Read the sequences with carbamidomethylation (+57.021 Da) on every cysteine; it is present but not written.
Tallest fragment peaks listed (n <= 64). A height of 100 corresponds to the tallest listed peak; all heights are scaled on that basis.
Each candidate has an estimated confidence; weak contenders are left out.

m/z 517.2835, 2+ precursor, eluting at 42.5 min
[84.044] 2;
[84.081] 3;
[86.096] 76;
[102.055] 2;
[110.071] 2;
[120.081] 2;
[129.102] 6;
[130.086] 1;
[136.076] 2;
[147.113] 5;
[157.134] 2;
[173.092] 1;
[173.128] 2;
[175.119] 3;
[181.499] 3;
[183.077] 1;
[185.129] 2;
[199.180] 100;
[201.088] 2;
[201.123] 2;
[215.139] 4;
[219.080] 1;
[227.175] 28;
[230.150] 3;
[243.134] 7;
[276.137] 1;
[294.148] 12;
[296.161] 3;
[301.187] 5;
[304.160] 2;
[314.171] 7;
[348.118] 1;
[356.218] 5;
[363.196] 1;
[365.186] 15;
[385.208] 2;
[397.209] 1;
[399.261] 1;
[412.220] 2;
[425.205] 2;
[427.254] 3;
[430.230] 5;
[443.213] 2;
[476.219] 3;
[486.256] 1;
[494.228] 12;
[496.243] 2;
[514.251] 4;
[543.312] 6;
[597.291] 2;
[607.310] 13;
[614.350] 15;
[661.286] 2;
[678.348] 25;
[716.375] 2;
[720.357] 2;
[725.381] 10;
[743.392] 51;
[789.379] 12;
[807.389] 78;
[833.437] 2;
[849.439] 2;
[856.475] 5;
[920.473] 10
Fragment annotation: 147.113 [y1 +K], 294.148 [y2 +M[Oxidation]], 365.186 [y3 +A], 494.228 [y4 +E], 607.310 [y5 +L], 304.160 [y5++], 678.348 [y6 +A], 807.389 [y7 +E], 920.473 [y8 +I], 227.175 [b2 +LI], 356.218 [b3 +E], 427.254 [b4 +A], 129.102 [y1-H2O], 130.086 [y1-NH3], 230.150 [y2-CH4SO], 276.137 [y2-H2O], 301.187 [y3-CH4SO], 430.230 [y4-CH4SO], 476.219 [y4-H2O], 543.312 [y5-CH4SO], 614.350 [y6-CH4SO], 743.392 [y7-CH4SO], 789.379 [y7-H2O], 856.475 [y8-CH4SO], 199.180 [a2], 399.261 [a4], 157.134 [AL-CO internal], 173.092 [EA-CO internal], 183.077 [EA-H2O internal], 185.129 [AL internal], 201.088 [EA internal], 215.139 [IE-CO internal], 219.080 [AM[Oxidation] internal], 243.134 [IE internal], 296.161 [IEA-H2O internal], 314.171 [IEA internal], 385.208 [ALEA internal], 443.213 [EALE internal], 84.044 [immonium E-H2O], 84.081 [immonium K-NH3], 86.096 [immonium L/I], 102.055 [immonium E]
Peptide: LIEALEAM[Oxidation]K
Conf.: 0.99
PTMs: oxidation on M8 | Chemical formula: C45H80N10O15S | Monoisotopic mass: 1032.5525 Da | Error: -0.1 ppm | Bond coverage: 8 of 8 | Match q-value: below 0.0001 | From protein: Transmembrane protein (TGME49_258870, S8F787) | Residues: 392-400 | Organism: Toxoplasma gondii | Observed mass: 1032.552 Da | Order not shown by the fragments: none

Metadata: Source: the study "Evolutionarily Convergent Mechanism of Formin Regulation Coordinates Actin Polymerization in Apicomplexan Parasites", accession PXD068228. Origin (species): Toxoplasma gondii ME49. Peptides were produced with trypsin as the protease. Acquisition instrument: Orbitrap Eclipse.